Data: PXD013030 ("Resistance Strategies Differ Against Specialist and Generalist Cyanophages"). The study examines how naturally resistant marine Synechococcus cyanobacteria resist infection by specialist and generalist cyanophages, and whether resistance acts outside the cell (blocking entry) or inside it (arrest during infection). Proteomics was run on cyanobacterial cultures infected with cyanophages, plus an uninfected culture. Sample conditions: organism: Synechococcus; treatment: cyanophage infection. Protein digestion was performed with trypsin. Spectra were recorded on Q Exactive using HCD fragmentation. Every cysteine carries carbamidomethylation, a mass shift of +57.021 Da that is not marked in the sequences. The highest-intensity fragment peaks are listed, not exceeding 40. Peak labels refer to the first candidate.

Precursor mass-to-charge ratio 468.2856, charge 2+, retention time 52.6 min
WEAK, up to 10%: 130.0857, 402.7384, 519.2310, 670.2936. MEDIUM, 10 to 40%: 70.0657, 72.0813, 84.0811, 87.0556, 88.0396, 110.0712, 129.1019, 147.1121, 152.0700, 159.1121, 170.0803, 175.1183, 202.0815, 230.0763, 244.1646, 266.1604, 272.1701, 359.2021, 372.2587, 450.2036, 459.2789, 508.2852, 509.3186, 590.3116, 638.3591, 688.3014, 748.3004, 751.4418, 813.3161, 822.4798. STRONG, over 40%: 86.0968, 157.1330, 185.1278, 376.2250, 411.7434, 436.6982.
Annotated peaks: y1 = 147.1121; y2 = 244.1646; y3 = 372.2587; y4 = 509.3186; y5 = 638.3591; y6 = 751.4418; y6²⁺ = 376.2250; y7 = 822.4798; y7²⁺ = 411.7434; b2 = 185.1278; y1-H2O = 129.1019; y1-NH3 = 130.0857; y7-H2O²⁺ = 402.7384; a2 = 157.1330; prec-H2O²⁺ = 459.2789; int(HK) = 266.1604; int(LEHK) = 508.2852; immonium P = 70.0657; immonium K-NH3 = 84.0811; immonium L/I = 86.0968; immonium H = 110.0712
Peptide matches: {"LALEHKPK": "99%"}
Molecular formula: C43H74N12O11; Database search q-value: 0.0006; Stretches of unproven order: none